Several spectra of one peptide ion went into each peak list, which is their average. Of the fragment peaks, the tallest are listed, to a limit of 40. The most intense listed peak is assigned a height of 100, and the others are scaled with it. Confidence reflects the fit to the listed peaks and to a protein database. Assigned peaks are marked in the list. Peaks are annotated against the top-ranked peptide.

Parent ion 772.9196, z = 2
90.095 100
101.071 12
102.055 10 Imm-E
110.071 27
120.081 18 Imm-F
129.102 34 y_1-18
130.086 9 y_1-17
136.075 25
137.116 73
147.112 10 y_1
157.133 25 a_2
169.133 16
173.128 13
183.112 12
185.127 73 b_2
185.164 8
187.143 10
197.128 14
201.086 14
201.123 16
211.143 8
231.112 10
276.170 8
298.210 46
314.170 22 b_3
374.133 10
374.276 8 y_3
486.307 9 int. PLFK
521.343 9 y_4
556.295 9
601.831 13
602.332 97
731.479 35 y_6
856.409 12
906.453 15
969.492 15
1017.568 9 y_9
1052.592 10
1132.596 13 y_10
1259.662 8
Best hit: IAEVDGNDPLFKVK
Assignment confidence: 0.99
Elemental formula: C70H113N17O22; Explained intensity: 32%; Cleavages seen: 8 of 13; Protein: Bifunctional aspartokinase/homoserine dehydrogenase 1 (thrA, P00561); Taxon: Escherichia coli; Residues whose order the peaks leave open: I1-A2, G6-D8, P9-L10, K12-V13

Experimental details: The biological source of the sample is Escherichia coli. Fragmentation mode: HCD.